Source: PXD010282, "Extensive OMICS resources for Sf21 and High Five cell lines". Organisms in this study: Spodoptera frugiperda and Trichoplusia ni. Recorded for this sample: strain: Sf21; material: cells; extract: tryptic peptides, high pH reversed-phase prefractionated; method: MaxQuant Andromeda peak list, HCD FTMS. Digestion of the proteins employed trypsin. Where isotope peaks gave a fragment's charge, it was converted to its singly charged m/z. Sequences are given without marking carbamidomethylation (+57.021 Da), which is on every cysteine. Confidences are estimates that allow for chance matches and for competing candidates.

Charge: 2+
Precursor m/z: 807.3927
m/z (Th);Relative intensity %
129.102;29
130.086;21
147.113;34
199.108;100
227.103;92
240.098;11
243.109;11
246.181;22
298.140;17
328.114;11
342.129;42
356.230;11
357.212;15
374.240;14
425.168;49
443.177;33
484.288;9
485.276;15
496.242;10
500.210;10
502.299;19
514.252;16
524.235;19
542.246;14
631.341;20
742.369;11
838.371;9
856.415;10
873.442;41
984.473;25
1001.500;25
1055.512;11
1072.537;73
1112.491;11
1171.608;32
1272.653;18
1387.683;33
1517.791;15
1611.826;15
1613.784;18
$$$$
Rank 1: PEN(+0.98)TVAQNQEQQVK (99%)
Mods: deamidation on N3 | Molecular formula: C66H108N20O27 | Precursor error: +1.0 ppm | Share of listed intensity explained: 91% | Cleavages seen: 11 of 13
Matched peaks:
147.113 y1+
246.181 y2+
374.240 y3+
502.299 y4+
631.341 y5+
873.442 y7+
1001.500 y8+
1072.537 y9+
1171.608 y10+
1272.653 y11+
1387.683 y12+
227.103 b2+
342.129 b3+
443.177 b4+
542.246 b5+
1112.491 b10+
129.102 y1-H2O+
130.086 y1-NH3+
356.230 y3-H2O+
357.212 y3-NH3+
484.288 y4-H2O+
485.276 y4-NH3+
742.369 y6-NH3+
856.415 y7-NH3+
984.473 y8-NH3+
1055.512 y9-NH3+
425.168 b4-H2O+
524.235 b5-H2O+
199.108 a2+
514.252 a5+
1613.784 precursor+
243.109 int QN
500.210 int QNQE